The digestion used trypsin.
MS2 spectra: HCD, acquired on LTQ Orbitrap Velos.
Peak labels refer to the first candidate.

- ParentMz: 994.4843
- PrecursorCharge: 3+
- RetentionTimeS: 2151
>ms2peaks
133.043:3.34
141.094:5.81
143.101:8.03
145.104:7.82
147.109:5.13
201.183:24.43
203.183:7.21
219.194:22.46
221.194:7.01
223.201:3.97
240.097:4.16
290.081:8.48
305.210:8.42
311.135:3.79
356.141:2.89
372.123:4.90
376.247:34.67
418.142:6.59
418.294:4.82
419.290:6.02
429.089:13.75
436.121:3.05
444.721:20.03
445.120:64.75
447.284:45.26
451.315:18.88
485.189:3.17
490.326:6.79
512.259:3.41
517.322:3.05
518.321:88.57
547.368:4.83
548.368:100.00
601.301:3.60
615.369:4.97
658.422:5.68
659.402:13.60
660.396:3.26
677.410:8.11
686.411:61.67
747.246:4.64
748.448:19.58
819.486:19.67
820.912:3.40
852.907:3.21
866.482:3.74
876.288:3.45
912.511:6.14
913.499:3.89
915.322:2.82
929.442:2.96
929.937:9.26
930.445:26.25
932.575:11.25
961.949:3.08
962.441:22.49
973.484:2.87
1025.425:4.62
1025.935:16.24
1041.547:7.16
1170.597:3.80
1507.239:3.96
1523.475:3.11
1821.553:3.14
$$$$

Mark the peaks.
{"451.315": "y1", "548.368": "y2", "677.410": "y3", "748.448": "y4", "819.486": "y5", "932.575": "y6", "376.247": "b1", "447.284": "b2", "518.321": "b3", "615.369": "b4", "686.411": "b5", "912.511": "b7", "1041.547": "b8", "1170.597": "b9", "659.402": "y3-H2O", "961.949": "y14-H2O++", "962.441": "y14-NH3++", "419.290": "a2", "490.326": "a3", "658.422": "a5", "290.081": "internal-EC(+57.02)", "356.141": "internal-PEE", "418.142": "internal-C(+57.02)EQ", "485.189": "internal-PEEE", "747.246": "internal-PEEEM(+15.99)D", "133.043": "imm. C(cam)", "305.210": "whole tag", "660.396": "y3-H2O iso1"}

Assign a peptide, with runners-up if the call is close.
(+304.21)-AAAPAPEEEM(+15.99)DEC(+57.02)EQALAAEPK(+304.21) [99%]

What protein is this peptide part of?
Elongation factor 1-gamma (Eef1g, Q68FR6, Rattus norvegicus), residues 254 to 275; it is shared, with other genes numbering 2.

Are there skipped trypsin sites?
Zero missed sites.